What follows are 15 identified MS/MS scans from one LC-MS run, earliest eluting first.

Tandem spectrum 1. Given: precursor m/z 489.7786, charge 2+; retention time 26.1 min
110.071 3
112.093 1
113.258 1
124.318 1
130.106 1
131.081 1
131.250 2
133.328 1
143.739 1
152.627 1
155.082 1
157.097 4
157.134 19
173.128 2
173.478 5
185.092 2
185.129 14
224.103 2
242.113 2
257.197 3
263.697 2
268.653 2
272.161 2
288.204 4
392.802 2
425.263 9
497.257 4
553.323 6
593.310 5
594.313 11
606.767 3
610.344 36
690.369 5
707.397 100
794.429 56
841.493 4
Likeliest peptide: ALSPGQHRL
Posterior probability: 99%
Fragment annotation: imm(H) = 110.07 | internal PG = 155.08 | internal SP-CO = 157.10 | a2 = 157.13 | internal SP = 185.09 | b2 = 185.13 | internal SPG-H2O = 224.10 | internal SPG = 242.11 | y4-NH3++ = 268.65 | b3 = 272.16 | y2 = 288.20 | y3 = 425.26 | y4 = 553.32 | y5 = 610.34 | y6-NH3 = 690.37 | y6 = 707.40 | y7 = 794.43

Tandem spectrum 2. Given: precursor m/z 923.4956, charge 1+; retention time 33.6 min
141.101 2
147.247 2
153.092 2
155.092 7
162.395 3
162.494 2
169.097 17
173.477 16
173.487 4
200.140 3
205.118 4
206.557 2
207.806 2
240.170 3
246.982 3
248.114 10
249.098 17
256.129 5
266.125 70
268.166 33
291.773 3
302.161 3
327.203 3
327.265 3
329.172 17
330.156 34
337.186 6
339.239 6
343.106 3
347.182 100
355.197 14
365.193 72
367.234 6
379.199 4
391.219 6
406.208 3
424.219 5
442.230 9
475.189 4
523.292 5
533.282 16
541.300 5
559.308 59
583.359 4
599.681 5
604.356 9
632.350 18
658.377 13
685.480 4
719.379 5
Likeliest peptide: HQVPAVSSV
Posterior probability: 99%
Fragment annotation: internal PA-CO = 141.10 | internal PA = 169.10 | y2 = 205.12 | b2 = 266.13 | internal VPA = 268.17 | internal PAVS = 355.20 | b3 = 365.19 | internal VPAV = 367.23 | y4 = 391.22 | internal PAVSS = 442.23 | b5 = 533.28 | y6-H2O = 541.30 | y6 = 559.31 | a6 = 604.36 | b6 = 632.35 | y7 = 658.38 | b7 = 719.38

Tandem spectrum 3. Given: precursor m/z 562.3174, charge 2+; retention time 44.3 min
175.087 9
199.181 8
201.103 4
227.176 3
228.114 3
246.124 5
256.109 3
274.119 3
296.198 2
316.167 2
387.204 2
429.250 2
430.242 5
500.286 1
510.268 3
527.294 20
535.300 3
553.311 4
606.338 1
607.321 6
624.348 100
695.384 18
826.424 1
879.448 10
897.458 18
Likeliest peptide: LIAMAFLMLT
Posterior probability: 90%
Fragment annotation: a2 = 199.18 | b2 = 227.18 | internal IAMA = 387.20 | b4 = 429.25 | b5 = 500.29 | precursor-H2O++ = 553.31 | y5-H2O = 606.34 | y5 = 624.35 | y6 = 695.38 | y7 = 826.42 | y8-H2O = 879.45 | y8 = 897.46

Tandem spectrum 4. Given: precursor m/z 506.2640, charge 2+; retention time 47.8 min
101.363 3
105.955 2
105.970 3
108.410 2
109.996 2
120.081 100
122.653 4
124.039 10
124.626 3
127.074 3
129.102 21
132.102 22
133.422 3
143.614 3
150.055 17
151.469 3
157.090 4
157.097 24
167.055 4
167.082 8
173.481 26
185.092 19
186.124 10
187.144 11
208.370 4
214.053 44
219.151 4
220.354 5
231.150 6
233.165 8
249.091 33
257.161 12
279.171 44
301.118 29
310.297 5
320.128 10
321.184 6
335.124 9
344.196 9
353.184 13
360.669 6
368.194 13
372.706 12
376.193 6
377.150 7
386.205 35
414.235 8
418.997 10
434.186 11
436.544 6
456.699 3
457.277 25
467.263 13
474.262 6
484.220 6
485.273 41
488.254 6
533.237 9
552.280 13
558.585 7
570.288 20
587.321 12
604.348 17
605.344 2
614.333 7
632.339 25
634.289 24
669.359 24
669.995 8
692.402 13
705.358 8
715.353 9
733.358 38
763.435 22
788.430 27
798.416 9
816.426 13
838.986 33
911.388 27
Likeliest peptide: TM(ox)AGKEVFL
Posterior probability: 99%
Fragment annotation: imm(F) = 120.08 | y1 = 132.10 | b2-CH4SO = 185.09 | b2 = 249.09 | internal AGK = 257.16 | y2 = 279.17 | b3 = 320.13 | b4 = 377.15 | internal AGKE = 386.21 | internal GKEV = 414.24 | precursor-CH4SO++ = 474.26 | b6-CH4SO = 570.29 | b6 = 634.29 | b7-CH4SO = 669.36 | y6 = 692.40 | a7 = 705.36 | b7-H2O = 715.35 | b7 = 733.36 | y7 = 763.44 | b8-CH4SO = 816.43

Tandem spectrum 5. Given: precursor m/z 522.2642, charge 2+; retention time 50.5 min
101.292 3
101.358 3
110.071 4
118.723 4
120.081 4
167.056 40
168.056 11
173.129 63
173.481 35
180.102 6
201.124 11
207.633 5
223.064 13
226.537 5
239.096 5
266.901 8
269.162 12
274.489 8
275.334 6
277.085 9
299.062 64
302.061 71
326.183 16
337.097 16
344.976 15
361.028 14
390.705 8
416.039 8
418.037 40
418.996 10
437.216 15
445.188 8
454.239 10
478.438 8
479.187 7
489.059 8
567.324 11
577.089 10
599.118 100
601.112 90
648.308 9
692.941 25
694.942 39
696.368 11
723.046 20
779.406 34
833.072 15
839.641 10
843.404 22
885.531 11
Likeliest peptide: SLM(ox)ELQGHI
Posterior probability: 99%
Fragment annotation: imm(H) = 110.07 | a2 = 173.13 | b2 = 201.12 | y2 = 269.16 | y3 = 326.18 | y4-NH3 = 437.22 | y4 = 454.24 | y5 = 567.32 | y6 = 696.37 | y7-CH4SO = 779.41 | y7 = 843.40

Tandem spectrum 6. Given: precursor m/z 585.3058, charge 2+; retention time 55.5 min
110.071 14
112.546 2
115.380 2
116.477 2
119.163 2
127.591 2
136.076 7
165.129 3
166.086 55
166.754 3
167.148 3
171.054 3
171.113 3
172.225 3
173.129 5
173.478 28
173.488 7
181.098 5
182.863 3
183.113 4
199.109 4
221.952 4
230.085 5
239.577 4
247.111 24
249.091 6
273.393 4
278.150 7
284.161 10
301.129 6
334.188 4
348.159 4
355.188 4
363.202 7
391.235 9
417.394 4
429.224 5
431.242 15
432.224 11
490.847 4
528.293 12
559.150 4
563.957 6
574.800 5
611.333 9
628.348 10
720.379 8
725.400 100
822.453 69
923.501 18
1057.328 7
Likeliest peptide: VM(ox)TPPPVHYL
Posterior probability: 99%
Fragment annotation: imm(H) = 110.07 | imm(Y) = 136.08 | internal TP-CO = 171.11 | internal TP-H2O = 181.10 | b2-CH4SO = 183.11 | internal TP = 199.11 | b2 = 247.11 | internal M(ox)T = 249.09 | b3-CH4SO = 284.16 | internal HY = 301.13 | internal PVH = 334.19 | b3 = 348.16 | y6++ = 363.20 | internal PPPV = 391.24 | b8-H2O++ = 429.22 | internal PPVH = 431.24 | y3 = 432.22 | internal PPPVH = 528.29 | y5 = 628.35 | b7-H2O = 720.38 | y6 = 725.40 | y7 = 822.45 | y8 = 923.50

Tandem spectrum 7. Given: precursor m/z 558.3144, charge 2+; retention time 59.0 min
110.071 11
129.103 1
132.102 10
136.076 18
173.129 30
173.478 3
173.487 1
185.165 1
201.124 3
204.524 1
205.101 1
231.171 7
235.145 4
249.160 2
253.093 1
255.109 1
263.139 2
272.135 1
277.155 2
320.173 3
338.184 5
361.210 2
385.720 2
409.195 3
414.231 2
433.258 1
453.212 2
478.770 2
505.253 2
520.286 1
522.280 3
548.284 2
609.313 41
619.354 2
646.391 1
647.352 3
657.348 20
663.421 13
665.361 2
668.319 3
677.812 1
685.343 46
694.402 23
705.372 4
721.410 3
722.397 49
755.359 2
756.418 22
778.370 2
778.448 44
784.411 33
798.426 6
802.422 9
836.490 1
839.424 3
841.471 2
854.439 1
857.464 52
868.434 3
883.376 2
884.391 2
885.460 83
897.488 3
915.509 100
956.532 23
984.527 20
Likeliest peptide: SLHDRIYVI
Posterior probability: 99%
Fragment annotation: imm(H) = 110.07 | y1 = 132.10 | imm(Y) = 136.08 | a2 = 173.13 | b2 = 201.12 | y2 = 231.17 | internal YV-CO = 235.15 | internal IY-CO = 249.16 | internal HD = 253.09 | internal YV = 263.14 | internal DR = 272.14 | internal IY = 277.16 | b3-H2O = 320.17 | b3 = 338.18 | internal HDR = 409.20 | internal RIY = 433.26 | b4 = 453.21 | internal LHDR = 522.28 | internal DRIY = 548.28 | b5 = 609.31 | y5-NH3 = 646.39 | y5 = 663.42 | a6 = 694.40 | b6-NH3 = 705.37 | b6 = 722.40 | y6 = 778.45 | a7 = 857.46 | b7-NH3 = 868.43 | b7 = 885.46 | y7 = 915.51 | a8 = 956.53 | b8 = 984.53

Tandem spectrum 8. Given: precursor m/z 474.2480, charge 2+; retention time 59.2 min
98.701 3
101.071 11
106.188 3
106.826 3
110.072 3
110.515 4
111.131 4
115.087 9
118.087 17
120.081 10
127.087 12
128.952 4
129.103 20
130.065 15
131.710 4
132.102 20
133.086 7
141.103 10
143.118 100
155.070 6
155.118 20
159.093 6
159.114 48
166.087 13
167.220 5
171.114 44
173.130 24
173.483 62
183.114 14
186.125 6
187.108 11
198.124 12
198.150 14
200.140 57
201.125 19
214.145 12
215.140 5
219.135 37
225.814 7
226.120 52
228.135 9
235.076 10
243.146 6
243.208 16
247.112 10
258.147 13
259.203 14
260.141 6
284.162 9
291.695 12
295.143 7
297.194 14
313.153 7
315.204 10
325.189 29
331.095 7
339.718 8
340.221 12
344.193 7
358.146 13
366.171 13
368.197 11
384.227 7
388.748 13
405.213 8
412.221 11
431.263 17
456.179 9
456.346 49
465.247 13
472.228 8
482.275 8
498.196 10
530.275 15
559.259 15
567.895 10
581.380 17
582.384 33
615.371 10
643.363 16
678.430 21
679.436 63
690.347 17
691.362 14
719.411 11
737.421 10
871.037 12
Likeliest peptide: GLSPQVM(ox)SI
Posterior probability: 99%
Fragment annotation: imm(Q) = 101.07 | y1 = 132.10 | a2 = 143.12 | b2 = 171.11 | y2-H2O = 201.13 | y2 = 219.14 | b3 = 258.15 | y3 = 366.17 | y6 = 690.35

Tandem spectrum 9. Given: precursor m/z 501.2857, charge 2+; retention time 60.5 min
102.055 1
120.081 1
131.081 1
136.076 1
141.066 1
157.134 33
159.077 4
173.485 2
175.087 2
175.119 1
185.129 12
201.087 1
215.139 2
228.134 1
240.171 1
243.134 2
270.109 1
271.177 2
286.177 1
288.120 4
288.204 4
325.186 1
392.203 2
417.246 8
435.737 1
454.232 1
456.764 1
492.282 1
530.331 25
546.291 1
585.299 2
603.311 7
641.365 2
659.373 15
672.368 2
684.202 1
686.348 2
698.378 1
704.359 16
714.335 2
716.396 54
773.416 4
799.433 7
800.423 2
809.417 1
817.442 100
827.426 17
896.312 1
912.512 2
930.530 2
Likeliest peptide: ALTGELERL
Posterior probability: 99%
Fragment annotation: imm(E) = 102.06 | internal TG-CO = 131.08 | internal TG-H2O = 141.07 | a2 = 157.13 | internal TG = 159.08 | b2 = 185.13 | internal LT = 215.14 | internal EL = 243.13 | internal TGE-H2O = 270.11 | y2-NH3 = 271.18 | b3 = 286.18 | internal TGE = 288.12 | y2 = 288.20 | b4-H2O = 325.19 | y3 = 417.25 | b8++ = 435.74 | b5-H2O = 454.23 | y8-H2O++ = 456.76 | precursor-H2O++ = 492.28 | y4 = 530.33 | y5-H2O = 641.37 | y5 = 659.37 | y6 = 716.40 | y7-H2O = 799.43 | y7-NH3 = 800.42 | y7 = 817.44 | y8-H2O = 912.51 | y8 = 930.53

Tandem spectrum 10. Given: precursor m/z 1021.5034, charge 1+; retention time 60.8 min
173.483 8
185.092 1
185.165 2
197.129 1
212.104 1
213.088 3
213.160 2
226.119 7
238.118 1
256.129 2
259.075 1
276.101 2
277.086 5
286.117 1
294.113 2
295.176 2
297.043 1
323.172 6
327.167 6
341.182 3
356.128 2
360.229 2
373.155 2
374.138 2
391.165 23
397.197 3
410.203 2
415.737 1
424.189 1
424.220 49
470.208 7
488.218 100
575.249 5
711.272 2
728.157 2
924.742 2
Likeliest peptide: VLFSSPPQM(ox)
Posterior probability: 99%
Fragment annotation: internal SP = 185.09 | a2 = 185.17 | b2 = 213.16 | internal PQ = 226.12 | y2-H2O = 276.10 | y2 = 294.11 | internal PPQ = 323.17 | y3-CH4SO = 327.17 | b3 = 360.23 | y3-H2O = 373.16 | y3 = 391.17 | internal SPPQ = 410.20 | y4-CH4SO = 424.22 | y4-H2O = 470.21 | y4 = 488.22 | y5 = 575.25

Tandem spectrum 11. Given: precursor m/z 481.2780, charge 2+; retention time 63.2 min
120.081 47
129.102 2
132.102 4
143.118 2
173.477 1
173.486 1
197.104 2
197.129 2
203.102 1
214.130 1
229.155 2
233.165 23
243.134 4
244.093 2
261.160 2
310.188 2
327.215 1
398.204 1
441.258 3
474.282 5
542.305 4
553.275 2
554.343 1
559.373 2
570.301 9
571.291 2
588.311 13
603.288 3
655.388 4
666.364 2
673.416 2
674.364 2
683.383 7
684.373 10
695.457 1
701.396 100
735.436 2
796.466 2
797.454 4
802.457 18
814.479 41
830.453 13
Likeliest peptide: FLGRINEI
Posterior probability: 99%
Fragment annotation: imm(F) = 120.08 | y1 = 132.10 | internal GR = 214.13 | a2 = 233.17 | y2-H2O = 243.13 | internal NE = 244.09 | b2 = 261.16 | internal LGR = 327.22 | internal GRIN = 441.26 | b4 = 474.28 | y6-H2O = 683.38 | y7-H2O = 796.47 | y7-NH3 = 797.45 | a7 = 802.46 | y7 = 814.48 | b7 = 830.45

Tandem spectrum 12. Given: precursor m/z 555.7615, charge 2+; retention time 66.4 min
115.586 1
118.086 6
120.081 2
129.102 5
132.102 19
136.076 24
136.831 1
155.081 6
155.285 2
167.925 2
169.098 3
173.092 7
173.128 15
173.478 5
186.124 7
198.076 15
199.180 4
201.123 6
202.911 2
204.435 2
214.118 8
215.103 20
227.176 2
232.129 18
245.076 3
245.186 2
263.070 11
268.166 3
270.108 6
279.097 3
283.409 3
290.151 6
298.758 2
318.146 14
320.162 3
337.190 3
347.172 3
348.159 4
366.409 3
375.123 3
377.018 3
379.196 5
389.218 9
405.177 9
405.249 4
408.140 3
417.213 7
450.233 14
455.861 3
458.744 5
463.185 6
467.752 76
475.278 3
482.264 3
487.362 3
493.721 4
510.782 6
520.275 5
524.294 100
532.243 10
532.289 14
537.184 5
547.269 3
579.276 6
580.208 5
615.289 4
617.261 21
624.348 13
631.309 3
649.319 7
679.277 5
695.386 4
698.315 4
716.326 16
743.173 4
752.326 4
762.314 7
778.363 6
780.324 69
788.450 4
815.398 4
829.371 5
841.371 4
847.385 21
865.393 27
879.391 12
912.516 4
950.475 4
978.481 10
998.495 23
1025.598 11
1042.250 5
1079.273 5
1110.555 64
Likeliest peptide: SLM(ox)DPGYVNV
Posterior probability: 99%
Fragment annotation: y1 = 118.09 | imm(Y) = 136.08 | a2 = 173.13 | b2 = 201.12 | y2-H2O = 214.12 | y2-NH3 = 215.10 | y2 = 232.13 | internal DPG = 270.11 | internal PGY = 318.15 | a3 = 320.16 | b3 = 348.16 | internal PGYV = 417.21 | b4 = 463.19 | b6 = 617.26 | y6-NH3 = 631.31 | b7-CH4SO = 716.33 | a7 = 752.33 | b7-H2O = 762.31 | b7 = 780.32 | b8-CH4SO = 815.40 | b8 = 879.39

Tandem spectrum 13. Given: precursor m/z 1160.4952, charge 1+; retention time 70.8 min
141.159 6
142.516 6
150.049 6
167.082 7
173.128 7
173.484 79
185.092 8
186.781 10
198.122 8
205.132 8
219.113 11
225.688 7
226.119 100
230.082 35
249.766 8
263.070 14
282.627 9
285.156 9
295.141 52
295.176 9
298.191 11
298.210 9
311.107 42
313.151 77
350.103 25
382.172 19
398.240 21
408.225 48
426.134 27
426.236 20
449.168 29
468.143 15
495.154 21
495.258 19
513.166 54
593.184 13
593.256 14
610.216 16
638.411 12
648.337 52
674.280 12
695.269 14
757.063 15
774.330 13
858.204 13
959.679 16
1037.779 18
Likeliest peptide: YM(ox)DSPQSIGF
Posterior probability: 90%
Fragment annotation: b2 = 311.11 | b3 = 426.13 | b4-CH4SO = 449.17 | b4 = 513.17 | b5 = 610.22 | y6 = 648.34 | b6-CH4SO = 674.28

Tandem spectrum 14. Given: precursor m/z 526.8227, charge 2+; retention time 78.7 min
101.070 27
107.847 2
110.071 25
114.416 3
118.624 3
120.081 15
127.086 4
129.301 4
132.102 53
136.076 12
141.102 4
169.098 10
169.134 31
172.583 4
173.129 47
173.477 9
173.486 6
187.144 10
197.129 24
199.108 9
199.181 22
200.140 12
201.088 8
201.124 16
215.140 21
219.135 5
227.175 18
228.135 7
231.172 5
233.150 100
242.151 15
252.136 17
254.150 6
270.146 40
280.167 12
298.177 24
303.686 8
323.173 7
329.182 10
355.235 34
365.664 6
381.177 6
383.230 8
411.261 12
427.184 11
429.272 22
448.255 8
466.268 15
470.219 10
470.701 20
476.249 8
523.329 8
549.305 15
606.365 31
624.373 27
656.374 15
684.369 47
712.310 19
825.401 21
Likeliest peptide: ILQPATPVTL
Posterior probability: 99%
Fragment annotation: imm(Q) = 101.07 | y1 = 132.10 | a2 = 199.18 | y2-H2O = 215.14 | b2 = 227.18 | y2 = 233.15 | internal PAT-H2O = 252.14 | internal PAT = 270.15 | internal TPV-H2O = 280.17 | internal TPV = 298.18 | b3 = 355.24 | y4-H2O = 411.26 | y4 = 429.27 | internal PATPV = 466.27 | b5 = 523.33 | b6-H2O = 606.37 | b6 = 624.37

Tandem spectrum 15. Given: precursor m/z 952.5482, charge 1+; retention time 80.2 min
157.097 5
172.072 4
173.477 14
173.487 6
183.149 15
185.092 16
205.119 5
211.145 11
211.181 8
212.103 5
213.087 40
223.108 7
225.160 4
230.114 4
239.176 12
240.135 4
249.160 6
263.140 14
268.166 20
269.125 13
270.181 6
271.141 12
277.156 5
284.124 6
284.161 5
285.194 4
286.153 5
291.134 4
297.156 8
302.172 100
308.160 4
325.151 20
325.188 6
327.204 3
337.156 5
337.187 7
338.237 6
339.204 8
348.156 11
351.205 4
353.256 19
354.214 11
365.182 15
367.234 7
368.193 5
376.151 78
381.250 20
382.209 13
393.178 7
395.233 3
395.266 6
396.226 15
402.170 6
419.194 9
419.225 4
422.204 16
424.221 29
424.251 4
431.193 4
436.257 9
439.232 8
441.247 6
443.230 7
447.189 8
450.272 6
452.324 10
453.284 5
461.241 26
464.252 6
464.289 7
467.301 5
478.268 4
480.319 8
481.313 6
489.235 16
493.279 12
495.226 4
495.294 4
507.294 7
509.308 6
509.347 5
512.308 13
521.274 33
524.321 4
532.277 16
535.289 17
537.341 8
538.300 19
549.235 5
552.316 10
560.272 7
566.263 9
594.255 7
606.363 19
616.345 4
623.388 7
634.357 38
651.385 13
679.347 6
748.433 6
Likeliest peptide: GLVGNPLPSV
Posterior probability: 99%
Fragment annotation: y2 = 205.12 | internal GNP = 269.13 | b3 = 270.18 | internal VGN = 271.14 | y3-H2O = 284.16 | y3 = 302.17 | internal NPL = 325.19 | b4 = 327.20 | internal VGNP = 368.19 | internal GNPL = 382.21 | internal PLPS = 395.23 | b5-NH3 = 424.22 | b5 = 441.25 | y5 = 512.31 | b6-NH3 = 521.27 | b6 = 538.30 | a7 = 623.39 | b7-NH3 = 634.36 | b7 = 651.39 | b8 = 748.43

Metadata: Species of origin: Homo sapiens. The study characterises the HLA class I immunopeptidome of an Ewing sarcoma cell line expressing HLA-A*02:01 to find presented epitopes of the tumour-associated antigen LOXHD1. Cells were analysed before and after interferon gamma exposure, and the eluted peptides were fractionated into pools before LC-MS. Sample conditions: run type: fraction series; strain: SK-N-MC expressing HLA-A*02:01; material: cells; health: Ewing sarcoma; treatment: untreated; extract: HLA class I peptides (bb7.2 immunoprecipitation); fraction: 1. These are peptides measured without any protease digest. Mass spectrometer: Orbitrap Fusion.